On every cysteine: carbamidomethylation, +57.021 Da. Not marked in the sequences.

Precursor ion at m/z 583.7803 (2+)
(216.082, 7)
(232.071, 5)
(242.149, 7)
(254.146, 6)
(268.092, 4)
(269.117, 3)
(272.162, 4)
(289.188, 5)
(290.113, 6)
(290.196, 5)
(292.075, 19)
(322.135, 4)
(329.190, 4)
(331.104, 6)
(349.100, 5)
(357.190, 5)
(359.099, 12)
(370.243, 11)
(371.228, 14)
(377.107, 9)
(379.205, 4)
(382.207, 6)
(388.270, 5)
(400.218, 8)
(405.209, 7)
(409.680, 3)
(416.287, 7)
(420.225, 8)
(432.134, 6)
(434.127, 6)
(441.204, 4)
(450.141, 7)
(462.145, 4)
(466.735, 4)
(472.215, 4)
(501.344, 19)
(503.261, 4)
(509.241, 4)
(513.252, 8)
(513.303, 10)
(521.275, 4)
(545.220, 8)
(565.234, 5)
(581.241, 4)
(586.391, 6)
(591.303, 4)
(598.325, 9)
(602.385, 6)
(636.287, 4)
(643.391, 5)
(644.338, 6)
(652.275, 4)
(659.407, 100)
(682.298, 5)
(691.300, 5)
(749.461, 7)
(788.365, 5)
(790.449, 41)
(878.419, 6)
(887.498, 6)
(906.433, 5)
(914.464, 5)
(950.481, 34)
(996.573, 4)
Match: DTCMGTLQIK, probability 50%; else DTCMGTLQLK, probability 50%
Neutral mass: 1165.546 Da
Assigned peaks (best match): y6 659.407, y7 790.449, y8 950.481, y4 501.344, y3-NH3 371.228, b3-H2O 359.099, y3-H2O 370.243, b3 377.107, internal-GTLQ 400.218, internal-LQ 242.149, y5 602.385, internal-CMG 349.100, internal-GTL 272.162, y8-H2O 2+ 466.735
Further peaks fit a co-eluting peptide: AVCSYAVAVVK/2 at m/z 583.82, with y4 416.287, b5 581.241, y6 586.391, b6 652.275

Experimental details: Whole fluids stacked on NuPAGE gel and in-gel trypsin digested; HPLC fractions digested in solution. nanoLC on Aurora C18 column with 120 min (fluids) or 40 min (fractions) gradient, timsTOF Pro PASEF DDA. Enzyme used for proteolysis: trypsin. These spectra were measured on timsTOF Pro.